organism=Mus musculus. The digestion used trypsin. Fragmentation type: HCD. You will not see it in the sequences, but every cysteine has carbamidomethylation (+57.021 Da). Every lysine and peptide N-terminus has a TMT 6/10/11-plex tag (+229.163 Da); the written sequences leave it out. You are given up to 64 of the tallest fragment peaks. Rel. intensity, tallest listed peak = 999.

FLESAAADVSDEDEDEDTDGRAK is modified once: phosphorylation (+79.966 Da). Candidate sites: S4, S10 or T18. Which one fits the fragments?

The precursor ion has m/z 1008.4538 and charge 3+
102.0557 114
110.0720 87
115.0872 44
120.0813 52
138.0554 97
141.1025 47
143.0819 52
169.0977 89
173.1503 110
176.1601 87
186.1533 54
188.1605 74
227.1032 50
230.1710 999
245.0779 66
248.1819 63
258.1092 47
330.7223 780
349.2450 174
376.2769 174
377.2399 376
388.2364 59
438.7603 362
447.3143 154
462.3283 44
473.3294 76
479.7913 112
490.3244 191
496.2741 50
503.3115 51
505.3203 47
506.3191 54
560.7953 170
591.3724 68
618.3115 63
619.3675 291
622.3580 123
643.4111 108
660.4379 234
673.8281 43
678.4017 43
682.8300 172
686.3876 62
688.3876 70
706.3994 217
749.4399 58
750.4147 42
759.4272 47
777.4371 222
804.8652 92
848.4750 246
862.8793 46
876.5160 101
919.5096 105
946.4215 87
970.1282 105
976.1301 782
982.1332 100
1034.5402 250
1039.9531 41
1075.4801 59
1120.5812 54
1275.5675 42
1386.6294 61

ion(s): b5 at 777.4371, b6 at 848.4750 and b8 at 1034.5402 | fits: S10 | does not fit: S4. y6(2+) at 438.7603, y8(2+) at 560.7953 and y10(2+) at 682.8300 will fit S10 but will not fit T18. S10 is the site: FLESAAADVS(ph)DEDEDEDTDGRAK.

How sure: 0.99
Fragment annotation: y1 at 376.2769, y2 at 447.3143, y4 at 660.4379, y4(2+) at 330.7223, y5(2+) at 388.2364, y6 at 876.5160, y6(2+) at 438.7603, y7(2+) at 496.2741, y8 at 1120.5812, y8(2+) at 560.7953, y9(2+) at 618.3115, y10(2+) at 682.8300, y12(2+) at 804.8652, b1 at 377.2399, b2 at 490.3244, b3 at 619.3675, b4 at 706.3994, b5 at 777.4371, b6 at 848.4750, b7 at 919.5096, b8 at 1034.5402, y4-NH3 at 643.4111, y10-H2O(2+) at 673.8281, y15-H3PO4(2+) at 946.4215, b4-H2O at 688.3876, b5-H2O at 759.4272, a1 at 349.2450, a2 at 462.3283, a3 at 591.3724, a4 at 678.4017, a5 at 749.4399, int. AA-CO at 115.0872, int. AA at 143.0819, int. DE at 245.0779, int. AAD at 258.1092, E immonium at 102.0557, F immonium at 120.0813, whole tag at 230.1710